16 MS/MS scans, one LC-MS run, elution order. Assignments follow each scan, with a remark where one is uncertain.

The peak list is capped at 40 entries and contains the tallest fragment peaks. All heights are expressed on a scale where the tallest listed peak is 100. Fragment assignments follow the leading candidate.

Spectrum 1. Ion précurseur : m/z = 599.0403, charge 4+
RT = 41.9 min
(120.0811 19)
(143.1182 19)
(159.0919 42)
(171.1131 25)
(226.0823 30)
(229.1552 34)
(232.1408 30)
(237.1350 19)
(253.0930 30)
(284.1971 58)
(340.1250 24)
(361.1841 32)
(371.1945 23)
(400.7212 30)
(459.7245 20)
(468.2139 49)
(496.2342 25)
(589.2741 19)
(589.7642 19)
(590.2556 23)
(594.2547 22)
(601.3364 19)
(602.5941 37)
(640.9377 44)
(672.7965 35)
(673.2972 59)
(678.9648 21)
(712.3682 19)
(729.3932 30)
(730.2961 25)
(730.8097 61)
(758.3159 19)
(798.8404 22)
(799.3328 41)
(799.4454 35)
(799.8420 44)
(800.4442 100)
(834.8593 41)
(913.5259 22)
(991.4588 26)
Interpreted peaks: 601.3364 y5, 729.3932 y6 +Q, 237.1350 b2 +VH, 991.4588 b9, 496.2342 b9 2+, 589.2741 b10 2+ +W, 712.3682 y6-NH3, 159.0919 immonium W
Rank 1: VHSTHSN(deam)NLWMNELQDNKPK, probability 40%; or VHSTHSNN(deam)LWMNELQDNKPK, probability 35%

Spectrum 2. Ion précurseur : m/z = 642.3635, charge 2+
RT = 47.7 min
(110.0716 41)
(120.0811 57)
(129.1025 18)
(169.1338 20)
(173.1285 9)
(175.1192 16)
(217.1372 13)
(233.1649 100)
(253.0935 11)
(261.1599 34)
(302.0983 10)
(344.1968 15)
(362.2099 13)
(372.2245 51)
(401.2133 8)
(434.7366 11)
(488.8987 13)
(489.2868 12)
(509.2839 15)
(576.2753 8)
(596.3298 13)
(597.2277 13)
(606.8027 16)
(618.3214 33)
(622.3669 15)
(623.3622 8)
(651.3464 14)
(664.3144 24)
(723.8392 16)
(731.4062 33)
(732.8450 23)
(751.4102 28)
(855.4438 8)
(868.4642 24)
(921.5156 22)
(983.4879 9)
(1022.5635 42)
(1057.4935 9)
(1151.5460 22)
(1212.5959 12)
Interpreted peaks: 372.2245 y4, 509.2839 y5 +H, 622.3669 y6 +I, 751.4102 y7 +E, 921.5156 y9 +GI, 1022.5635 y10 +T, 261.1599 b2 +FL, 362.2099 b3 +T, 129.1025 y1-H2O, 344.1968 b3-H2O, 233.1649 a2, 110.0716 immonium H, 120.0811 immonium F
Rank 1: FLTGIEIHPGAK isolated at M+1, probability 99%
Theoretical neutral mass: 1281.7081 Da
Backbone bonds with an ion: 6 of 11

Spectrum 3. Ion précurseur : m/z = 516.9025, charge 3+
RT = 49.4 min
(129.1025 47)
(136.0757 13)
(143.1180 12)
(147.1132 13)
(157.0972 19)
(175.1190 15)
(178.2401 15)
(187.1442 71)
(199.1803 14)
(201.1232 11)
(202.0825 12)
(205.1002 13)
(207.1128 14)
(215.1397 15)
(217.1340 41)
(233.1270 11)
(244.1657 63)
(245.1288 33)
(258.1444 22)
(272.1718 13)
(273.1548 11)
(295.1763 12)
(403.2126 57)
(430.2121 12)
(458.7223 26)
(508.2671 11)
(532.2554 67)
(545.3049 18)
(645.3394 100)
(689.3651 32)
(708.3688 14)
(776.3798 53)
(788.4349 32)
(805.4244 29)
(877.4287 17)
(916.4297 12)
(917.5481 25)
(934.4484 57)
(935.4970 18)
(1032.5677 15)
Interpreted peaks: no ion series assigned
Rank 1: no peptide assigned

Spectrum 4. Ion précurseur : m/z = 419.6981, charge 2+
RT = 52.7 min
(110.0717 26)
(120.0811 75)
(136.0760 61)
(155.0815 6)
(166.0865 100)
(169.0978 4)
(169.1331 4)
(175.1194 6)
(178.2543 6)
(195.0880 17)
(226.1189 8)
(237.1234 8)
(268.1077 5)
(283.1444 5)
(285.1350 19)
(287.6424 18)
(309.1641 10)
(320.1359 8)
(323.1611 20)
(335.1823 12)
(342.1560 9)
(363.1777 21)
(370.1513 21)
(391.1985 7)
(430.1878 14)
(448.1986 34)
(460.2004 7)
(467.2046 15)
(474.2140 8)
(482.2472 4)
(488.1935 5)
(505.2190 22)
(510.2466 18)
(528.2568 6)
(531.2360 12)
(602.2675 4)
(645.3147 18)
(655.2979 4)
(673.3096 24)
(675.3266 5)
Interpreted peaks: 166.0865 y1 +F, 237.1234 y2 +A, 391.1985 y4 +GP, 528.2568 y5 +H, 675.3266 y6 +F, 448.1986 b3 +YFH, 505.2190 b4 +G, 602.2675 b5 +P, 673.3096 b6 +A, 430.1878 b3-H2O, 655.2979 b6-H2O, 283.1444 a2, 645.3147 a6, 155.0815 internal GP, 169.0978 internal PA, 195.0880 internal HG, 226.1189 internal GPA, 285.1350 internal FH, 342.1560 internal FHG, 363.1777 internal HGPA, 110.0717 immonium H, 120.0811 immonium F, 136.0760 immonium Y
Rank 1: YFHGPAF, probability 99%
Theoretical neutral mass: 837.3810 Da
Precursor error: +0.8 ppm
Backbone bonds with an ion: 6 of 6
Cleavage: one end was not made by the enzyme

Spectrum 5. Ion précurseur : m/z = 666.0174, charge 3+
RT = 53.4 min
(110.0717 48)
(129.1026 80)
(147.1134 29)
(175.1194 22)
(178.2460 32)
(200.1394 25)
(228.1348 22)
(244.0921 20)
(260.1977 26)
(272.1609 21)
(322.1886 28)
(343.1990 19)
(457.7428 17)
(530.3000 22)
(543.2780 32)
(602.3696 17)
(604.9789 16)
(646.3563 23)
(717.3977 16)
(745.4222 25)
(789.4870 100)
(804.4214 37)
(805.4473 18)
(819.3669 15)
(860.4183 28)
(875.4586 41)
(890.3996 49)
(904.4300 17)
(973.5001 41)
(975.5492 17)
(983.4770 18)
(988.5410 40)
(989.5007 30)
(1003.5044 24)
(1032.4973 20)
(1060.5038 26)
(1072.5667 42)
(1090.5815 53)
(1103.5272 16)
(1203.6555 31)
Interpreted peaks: 147.1134 y1 +K, 983.4770 y8, 322.1886 b3 +LAH, 457.7428 b9 2+, 129.1026 y1-H2O, 110.0717 immonium H
Rank 1: LAHLGDLGHVLN(deam)DEQVHK, probability 25%; or LAHLGDLGHVLNDEQ(deam)VHK, probability 15%; or LAHLGDLGHVLNDEQVHK isolated at M+1, probability 10%

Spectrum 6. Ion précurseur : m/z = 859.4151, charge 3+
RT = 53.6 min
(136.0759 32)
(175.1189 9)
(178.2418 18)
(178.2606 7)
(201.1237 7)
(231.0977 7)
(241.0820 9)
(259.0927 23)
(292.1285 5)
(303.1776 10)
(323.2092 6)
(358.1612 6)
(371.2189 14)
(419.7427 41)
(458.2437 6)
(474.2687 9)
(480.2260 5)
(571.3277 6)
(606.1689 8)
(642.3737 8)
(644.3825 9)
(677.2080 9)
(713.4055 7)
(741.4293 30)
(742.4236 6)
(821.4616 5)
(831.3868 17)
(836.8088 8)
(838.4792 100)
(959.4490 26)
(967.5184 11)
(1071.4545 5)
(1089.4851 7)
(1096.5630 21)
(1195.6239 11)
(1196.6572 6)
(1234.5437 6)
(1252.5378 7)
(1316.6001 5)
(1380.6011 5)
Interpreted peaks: 175.1189 y1 +R, 474.2687 y4 +TTP, 644.3825 y6 +GI, 741.4293 y7 +P, 371.2189 y7 2+, 838.4792 y8 +P, 419.7427 y8 2+, 967.5184 y9 +E, 1096.5630 y10 +E, 1195.6239 y11 +V, 259.0927 b2 +EE, 1089.4851 b9, 1252.5378 b10 +Y, 1380.6011 b11 +Q, 821.4616 y8-NH3, 241.0820 b2-H2O, 1071.4545 b9-H2O, 1234.5437 b10-H2O, 231.0977 a2, 292.1285 internal YQ, 323.2092 internal PPK, 358.1612 internal VEE, 136.0759 immonium Y
Rank 1: EEYPPKEESYQVEEPPGITTPR isolated at M+1, probability 99%
Theoretical neutral mass: 2574.2126 Da
Backbone bonds with an ion: 11 of 21
Protein match: Transcriptional regulator, XRE family (Moth_1073, Q2RJK2)
Species: Moorella thermoacetica

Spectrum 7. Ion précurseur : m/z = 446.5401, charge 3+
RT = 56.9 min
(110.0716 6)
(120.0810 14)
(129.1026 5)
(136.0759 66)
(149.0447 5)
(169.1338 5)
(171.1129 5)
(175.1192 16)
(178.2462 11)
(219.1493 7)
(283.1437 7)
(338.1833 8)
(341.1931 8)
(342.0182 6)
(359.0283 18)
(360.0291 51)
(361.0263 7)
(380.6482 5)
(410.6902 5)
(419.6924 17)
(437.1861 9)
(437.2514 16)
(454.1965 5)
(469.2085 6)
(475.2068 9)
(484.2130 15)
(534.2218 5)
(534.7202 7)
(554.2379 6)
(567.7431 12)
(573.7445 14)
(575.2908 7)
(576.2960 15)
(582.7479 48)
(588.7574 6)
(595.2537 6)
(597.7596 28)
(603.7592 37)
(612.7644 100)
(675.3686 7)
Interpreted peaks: 175.1192 y1 +R, 338.1833 y2 +Y, 437.2514 y3 +V, 484.2130 y7 2+, 612.7644 y10 2+ +GAE, 171.1129 b2 +LG, 475.2068 y7-H2O 2+, 603.7592 y10-H2O 2+, 136.0759 immonium Y
Rank 1: LGAEESYIVYR plus a calcium ion in place of two protons (+37.947 Da), site not determined, probability 90%

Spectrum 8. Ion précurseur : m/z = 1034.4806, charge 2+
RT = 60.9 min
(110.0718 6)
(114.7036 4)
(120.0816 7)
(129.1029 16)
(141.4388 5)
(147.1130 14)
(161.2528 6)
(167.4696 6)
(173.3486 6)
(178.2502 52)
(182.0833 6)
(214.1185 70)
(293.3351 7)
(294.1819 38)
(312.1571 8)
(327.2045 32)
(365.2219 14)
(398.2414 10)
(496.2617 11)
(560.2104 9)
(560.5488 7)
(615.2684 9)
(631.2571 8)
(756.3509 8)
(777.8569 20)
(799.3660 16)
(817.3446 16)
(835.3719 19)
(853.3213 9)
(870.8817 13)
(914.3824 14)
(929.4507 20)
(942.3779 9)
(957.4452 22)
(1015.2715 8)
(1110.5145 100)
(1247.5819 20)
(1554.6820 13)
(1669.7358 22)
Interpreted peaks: 147.1130 y1 +K, 294.1819 y2 +F, 365.2219 y3 +A, 496.2617 y4 +M, 799.3660 y7 +SSE, 914.3824 y8 +D, 1110.5145 y10 +PV, 1247.5819 y11 +H, 1554.6820 y14 +GSY, 777.8569 y14 2+, 1669.7358 y15 +D, 835.3719 y15 2+, 870.8817 y16 2+ +A, 214.1185 b2 +VN, 327.2045 b3 +L, 398.2414 b4 +A, 957.4452 b9, 129.1029 y1-H2O, 929.4507 a9, 312.1571 internal PVD, 615.2684 internal PVDSSE, 110.0718 immonium H, 120.0816 immonium F
Rank 1: VNLADGSYHPVDSSEMAFK isolated at M+1, probability 99%
Theoretical neutral mass: 2065.9415 Da
Backbone bonds with an ion: 12 of 18

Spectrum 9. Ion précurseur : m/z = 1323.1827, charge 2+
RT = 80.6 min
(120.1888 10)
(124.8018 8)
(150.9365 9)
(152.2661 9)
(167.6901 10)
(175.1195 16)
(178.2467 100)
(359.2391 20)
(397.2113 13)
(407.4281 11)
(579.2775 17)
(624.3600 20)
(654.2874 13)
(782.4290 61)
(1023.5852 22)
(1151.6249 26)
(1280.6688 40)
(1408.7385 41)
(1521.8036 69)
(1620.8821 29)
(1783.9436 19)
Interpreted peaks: 175.1195 y1 +R, 359.2391 y3 +LA, 624.3600 y6 +GHA, 782.4290 y8 +GT, 1023.5852 y10 +QL, 1151.6249 y11 +Q, 1280.6688 y12 +E, 1408.7385 y13 +Q, 1521.8036 y14 +L, 1620.8821 y15 +V, 1783.9436 y16 +Y, 579.2775 b6-H2O, 397.2113 internal LGPE
Rank 1: EALGPEYTYVLQEQQLGTGHALAR isolated at M+1, probability 90%
Theoretical neutral mass: 2643.3293 Da
Backbone bonds with an ion: 11 of 23

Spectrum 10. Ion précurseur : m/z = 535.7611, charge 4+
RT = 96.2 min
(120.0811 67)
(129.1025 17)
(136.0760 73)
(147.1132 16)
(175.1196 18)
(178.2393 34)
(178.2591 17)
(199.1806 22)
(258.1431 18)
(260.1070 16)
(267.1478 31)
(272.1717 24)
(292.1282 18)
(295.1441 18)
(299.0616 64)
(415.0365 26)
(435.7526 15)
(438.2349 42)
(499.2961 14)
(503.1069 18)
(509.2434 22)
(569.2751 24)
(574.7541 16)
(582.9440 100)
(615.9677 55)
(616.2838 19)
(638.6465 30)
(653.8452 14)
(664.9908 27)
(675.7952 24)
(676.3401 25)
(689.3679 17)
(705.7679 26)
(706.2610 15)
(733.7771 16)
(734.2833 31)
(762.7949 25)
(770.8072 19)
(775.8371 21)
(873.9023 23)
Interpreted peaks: 175.1196 y1 +R, 272.1717 y2 +P, 499.2961 y4 +NL, 574.7541 y11 2+, 675.7952 y13 2+ +AM, 775.8371 y15 2+ +TV, 873.9023 y17 2+ +PV, 295.1441 b2 +FF, 267.1478 a2, 120.0811 immonium F
Rank 1: FFVPVTVAMPPGSSADNLPR + a calcium ion in place of two protons (+37.947 Da) (site open), probability 40%

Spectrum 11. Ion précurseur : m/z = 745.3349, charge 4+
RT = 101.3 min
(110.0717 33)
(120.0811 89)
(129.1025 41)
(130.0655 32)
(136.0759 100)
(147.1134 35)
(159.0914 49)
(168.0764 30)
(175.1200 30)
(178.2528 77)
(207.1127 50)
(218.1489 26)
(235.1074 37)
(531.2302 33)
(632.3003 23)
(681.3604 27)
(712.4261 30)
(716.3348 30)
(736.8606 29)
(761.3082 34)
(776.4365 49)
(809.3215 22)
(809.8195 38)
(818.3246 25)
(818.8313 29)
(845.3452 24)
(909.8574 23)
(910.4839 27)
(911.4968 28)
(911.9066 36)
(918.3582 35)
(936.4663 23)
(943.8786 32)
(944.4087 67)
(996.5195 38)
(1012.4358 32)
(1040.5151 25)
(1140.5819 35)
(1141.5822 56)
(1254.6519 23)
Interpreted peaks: 147.1134 y1 +K, 218.1489 y2 +A, 776.4365 y8, 996.5195 y10 +GY, 761.3082 b14 2+, 818.3246 b15 2+ +N, 918.3582 b17 2+ +AE, 129.1025 y1-H2O, 168.0764 b2-H2O, 531.2302 b6-NH3, 716.3348 b7-H2O, 809.3215 b15-H2O 2+, 809.8195 b15-NH3 2+, 845.3452 b16-NH3 2+, 909.8574 b17-NH3 2+, 110.0717 immonium H, 120.0811 immonium F, 136.0759 immonium Y, 159.0914 immonium W, 818.8313 b15 2+ isotope
Rank 1: QGHGPAWASSLFEDNAEFGYGM(ox)ALAVAK plus a potassium ion in place of a proton (+37.956 Da), site not determined, probability 40%

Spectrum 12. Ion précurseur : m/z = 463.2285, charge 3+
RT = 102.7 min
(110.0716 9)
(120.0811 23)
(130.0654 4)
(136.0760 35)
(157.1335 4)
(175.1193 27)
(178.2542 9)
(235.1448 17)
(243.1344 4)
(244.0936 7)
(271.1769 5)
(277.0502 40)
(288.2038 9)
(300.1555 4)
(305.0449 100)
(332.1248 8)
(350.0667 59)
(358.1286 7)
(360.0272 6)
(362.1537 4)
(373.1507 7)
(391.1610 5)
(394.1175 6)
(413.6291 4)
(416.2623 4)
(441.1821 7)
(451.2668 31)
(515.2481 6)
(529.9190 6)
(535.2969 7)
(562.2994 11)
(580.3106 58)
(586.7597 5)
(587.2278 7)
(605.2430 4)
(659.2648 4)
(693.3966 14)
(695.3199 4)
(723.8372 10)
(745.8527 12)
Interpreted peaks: 175.1193 y1 +R, 288.2038 y2 +L, 451.2668 y3 +Y, 580.3106 y4 +E, 693.3966 y5 +I, 244.0936 b2 +EN, 391.1610 b3 +F, 271.1769 y2-NH3, 562.2994 y4-H2O, 373.1507 b3-H2O, 605.2430 b5-H2O, 120.0811 immonium F, 136.0760 immonium Y
Rank 1: ENFMTAIEYLR isolated at M+1, probability 99%
Theoretical neutral mass: 1385.6649 Da
Backbone bonds with an ion: 7 of 10

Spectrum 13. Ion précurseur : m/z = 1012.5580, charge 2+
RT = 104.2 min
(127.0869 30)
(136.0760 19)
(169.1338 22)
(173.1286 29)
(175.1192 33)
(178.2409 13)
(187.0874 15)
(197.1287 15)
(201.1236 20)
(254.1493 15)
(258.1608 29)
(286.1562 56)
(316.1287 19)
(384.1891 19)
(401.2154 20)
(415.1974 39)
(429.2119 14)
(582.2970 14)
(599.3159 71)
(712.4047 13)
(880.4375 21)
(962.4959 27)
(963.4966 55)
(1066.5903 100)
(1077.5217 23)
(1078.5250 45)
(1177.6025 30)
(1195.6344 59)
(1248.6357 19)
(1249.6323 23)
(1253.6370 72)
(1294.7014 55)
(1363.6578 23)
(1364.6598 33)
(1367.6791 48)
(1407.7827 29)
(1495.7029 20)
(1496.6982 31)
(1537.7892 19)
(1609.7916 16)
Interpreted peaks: 175.1192 y1 +R, 1066.5903 y10, 1195.6344 y11 +E, 1294.7014 y12 +V, 1407.7827 y13 +L, 201.1236 b2 +SL, 599.3159 b6-H2O, 712.4047 b7-H2O, 173.1286 a2, 254.1493 internal GPV, 136.0760 immonium Y
Rank 1: SLYGPVLVEPEALVGEVPR, probability 90%
Theoretical neutral mass: 2023.0990 Da
Precursor error: +1.2 ppm
Backbone bonds with an ion: 6 of 18
Protein match: Tryptophan--tRNA ligase (trpS, Q2RH70)
Species: Moorella thermoacetica
Cleavage: one end was not made by the enzyme

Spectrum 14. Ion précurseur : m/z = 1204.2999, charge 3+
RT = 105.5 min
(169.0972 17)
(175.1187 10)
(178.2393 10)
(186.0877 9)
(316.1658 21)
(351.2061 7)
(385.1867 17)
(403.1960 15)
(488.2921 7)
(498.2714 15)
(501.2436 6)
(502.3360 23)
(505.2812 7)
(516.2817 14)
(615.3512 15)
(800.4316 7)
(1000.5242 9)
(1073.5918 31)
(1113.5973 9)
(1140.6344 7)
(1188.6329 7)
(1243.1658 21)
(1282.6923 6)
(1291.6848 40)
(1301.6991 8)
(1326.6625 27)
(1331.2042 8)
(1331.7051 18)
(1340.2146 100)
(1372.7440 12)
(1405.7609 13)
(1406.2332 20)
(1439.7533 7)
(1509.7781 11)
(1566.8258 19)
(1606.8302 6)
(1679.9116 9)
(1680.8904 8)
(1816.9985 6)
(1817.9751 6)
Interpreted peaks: 175.1187 y1 +R, 502.3360 y4 +ILT, 1073.5918 y9, 1188.6329 y10 +D, 1301.6991 y11 +L, 1372.7440 y12 +A, 1509.7781 y13 +H, 1566.8258 y14 +G, 1679.9116 y15 +L, 1816.9985 y16 +H, 1243.1658 y23 2+, 1291.6848 y24 2+ +P, 1340.2146 y25 2+ +P, 1405.7609 y26 2+ +M, 186.0877 b2 +GQ, 501.2436 b5 +PAF, 800.4316 b8 +SIV, 1000.5242 y18-NH3 2+, 1282.6923 y24-H2O 2+, 1331.2042 y25-H2O 2+, 1331.7051 y25-NH3 2+, 169.0972 internal PA, 316.1658 internal PAF, 403.1960 internal PAFS, 505.2812 internal PPPNV, 516.2817 internal PAFSI, 615.3512 internal PAFSIV
Rank 1: GQPAFSIVMPPPNVTGSLHLGHALDNTLQDILTR isolated at M+1, probability 90%
Theoretical neutral mass: 3608.8773 Da
Backbone bonds with an ion: 16 of 33

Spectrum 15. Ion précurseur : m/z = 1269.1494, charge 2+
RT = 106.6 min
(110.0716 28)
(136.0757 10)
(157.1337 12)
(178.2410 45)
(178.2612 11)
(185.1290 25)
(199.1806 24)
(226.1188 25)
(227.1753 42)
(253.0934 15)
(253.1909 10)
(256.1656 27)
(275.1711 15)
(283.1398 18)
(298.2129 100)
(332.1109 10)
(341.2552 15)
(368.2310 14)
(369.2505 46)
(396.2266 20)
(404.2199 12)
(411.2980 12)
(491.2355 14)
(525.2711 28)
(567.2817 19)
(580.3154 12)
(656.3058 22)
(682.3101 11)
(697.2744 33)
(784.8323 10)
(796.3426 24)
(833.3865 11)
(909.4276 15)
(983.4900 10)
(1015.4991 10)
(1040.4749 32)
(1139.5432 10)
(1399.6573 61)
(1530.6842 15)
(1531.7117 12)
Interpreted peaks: 275.1711 y3 +AGK, 404.2199 y4 +E, 567.2817 y5 +Y, 682.3101 y6 +D, 796.3426 y7 +N, 909.4276 y8 +I, 1040.4749 y9 +M, 1139.5432 y10 +V, 1399.6573 y12 +PY, 1530.6842 y13 +M, 227.1753 b2 +II, 298.2129 b3 +A, 411.2980 b4 +L, 199.1806 a2, 157.1337 internal IA-CO, 185.1290 internal IA, 226.1188 internal PQ, 256.1656 internal ALA, 283.1398 internal PQG, 369.2505 internal IALA, 396.2266 internal PQGL, 491.2355 internal MPYV, 525.2711 internal PQGLE, 656.3058 internal PQGLEM, 136.0757 immonium Y
Rank 1: IIALAPQGLEMPYVMINDYEAGK isolated at M+1, probability 99%
Theoretical neutral mass: 2535.2753 Da
Backbone bonds with an ion: 13 of 22
Protein match: Transcriptional regulator, LacI family (Moth_0629, Q2RKT1)
Species: Moorella thermoacetica

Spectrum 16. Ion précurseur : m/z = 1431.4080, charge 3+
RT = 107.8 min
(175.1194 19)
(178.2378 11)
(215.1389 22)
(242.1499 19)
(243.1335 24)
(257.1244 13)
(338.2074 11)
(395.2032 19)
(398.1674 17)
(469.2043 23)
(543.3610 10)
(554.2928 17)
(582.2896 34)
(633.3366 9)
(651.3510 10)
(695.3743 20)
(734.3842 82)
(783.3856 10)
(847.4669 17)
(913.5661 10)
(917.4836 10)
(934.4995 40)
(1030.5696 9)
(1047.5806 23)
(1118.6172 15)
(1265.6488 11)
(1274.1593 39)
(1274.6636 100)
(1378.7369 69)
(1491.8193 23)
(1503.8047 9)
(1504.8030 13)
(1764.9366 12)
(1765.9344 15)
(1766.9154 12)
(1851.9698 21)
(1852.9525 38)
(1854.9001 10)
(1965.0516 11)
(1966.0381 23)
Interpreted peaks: 175.1194 y1 +R, 395.2032 y3 +YG, 734.3842 y6 +PLE, 847.4669 y7 +L, 934.4995 y8 +S, 1047.5806 y9 +L, 1118.6172 y10 +A, 1378.7369 y12 +PY, 1491.8193 y13 +L, 243.1335 b2 +EL, 338.2074 b3-H2O, 651.3510 b6-H2O, 1764.9366 b16-H2O, 1765.9344 b16-NH3, 215.1389 a2, 242.1499 internal LQ, 257.1244 internal QQ, 633.3366 internal PEIGHV
Rank 1: ELLQQGYTLLGLNPEIGHVIM(ox)GYEDLPYALSLPLEYGR isolated at M+1, probability 85%
Theoretical neutral mass: 4290.1922 Da
Backbone bonds with an ion: 10 of 37
Protein match: Xylose isomerase (Moth_2026, Q2RGW7)
Species: Moorella thermoacetica

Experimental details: Organism(s): Moorella thermoacetica ATCC 39073. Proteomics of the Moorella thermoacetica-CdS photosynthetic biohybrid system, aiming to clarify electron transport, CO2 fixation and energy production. Experimental condition: strain: ATCC 39073. Digestion: trypsin. Fragmentation by HCD; spectra measured on Orbitrap Fusion Lumos.